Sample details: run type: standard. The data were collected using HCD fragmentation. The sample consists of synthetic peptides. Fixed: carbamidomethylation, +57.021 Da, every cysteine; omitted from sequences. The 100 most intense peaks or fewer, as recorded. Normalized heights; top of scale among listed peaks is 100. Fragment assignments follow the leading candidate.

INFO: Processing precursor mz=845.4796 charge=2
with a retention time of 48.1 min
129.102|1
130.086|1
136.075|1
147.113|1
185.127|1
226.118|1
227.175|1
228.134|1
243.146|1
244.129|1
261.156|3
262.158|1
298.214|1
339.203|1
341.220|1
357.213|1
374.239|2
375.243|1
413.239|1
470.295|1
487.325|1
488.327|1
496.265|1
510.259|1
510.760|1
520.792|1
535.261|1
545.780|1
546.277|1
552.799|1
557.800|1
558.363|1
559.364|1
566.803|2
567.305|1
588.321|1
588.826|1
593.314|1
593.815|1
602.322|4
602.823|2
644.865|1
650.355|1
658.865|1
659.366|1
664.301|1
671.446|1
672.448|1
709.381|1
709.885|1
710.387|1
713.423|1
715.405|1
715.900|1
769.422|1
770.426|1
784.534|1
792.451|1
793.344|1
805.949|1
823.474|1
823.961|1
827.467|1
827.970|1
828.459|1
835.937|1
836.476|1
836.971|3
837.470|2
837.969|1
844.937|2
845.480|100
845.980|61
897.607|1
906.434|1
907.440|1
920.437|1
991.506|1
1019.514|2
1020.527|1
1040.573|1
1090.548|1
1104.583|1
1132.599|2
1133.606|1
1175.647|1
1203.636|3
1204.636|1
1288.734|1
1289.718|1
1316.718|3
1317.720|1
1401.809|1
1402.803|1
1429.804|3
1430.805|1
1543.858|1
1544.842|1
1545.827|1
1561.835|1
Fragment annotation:
147.11 → y1
261.16 → y2
374.24 → y3
487.33 → y4
558.36 → y5
671.45 → y6
784.53 → y7
897.61 → y8
713.42 → y12²⁺
535.26 → b4
664.30 → b5
793.34 → b6
906.43 → b7
1019.51 → b8
510.26 → b8²⁺
1132.60 → b9
566.80 → b9²⁺
1203.64 → b10
602.32 → b10²⁺
1316.72 → b11
658.87 → b11²⁺
1429.80 → b12
715.41 → b12²⁺
1543.86 → b13
129.10 → y1-H2O
130.09 → y1-NH3
243.15 → y2-H2O
244.13 → y2-NH3
357.21 → y3-NH3
470.30 → y4-NH3
557.80 → b9-H2O²⁺
593.31 → b10-H2O²⁺
650.36 → b11-NH3²⁺
1175.65 → a10
1401.81 → a12
836.48 → prec-H2O²⁺
836.97 → prec-NH3²⁺
845.48 → prec²⁺
185.13 → LA internal
227.18 → LL internal
228.13 → LN internal
298.21 → LLA internal
341.22 → LLN internal
136.08 → immonium Y
262.16 → y2+i
375.24 → y3+i
488.33 → y4+i
510.76 → b8²⁺+i
559.36 → y5+i
567.31 → b9²⁺+i
593.82 → b10-H2O²⁺+i
602.82 → b10²⁺+i
659.37 → b11²⁺+i
672.45 → y6+i
837.47 → prec-NH3²⁺+i
837.97 → prec-NH3²⁺+2i
845.98 → prec²⁺+i
907.44 → b7+i
1133.61 → b9+i
1204.64 → b10+i
1317.72 → b11+i
1402.80 → a12+i
1430.81 → b12+i
Sequences that fit:
1) YTNREELLLALLNK, 99%
PTMs: none
Elemental formula: C76H128N20O23
Monoisotopic mass: 1688.9461 Da
Precursor error: -0.9 ppm
Explained intensity: 95%
Order not fixed by the main ion series: Y1-T2, N3-R4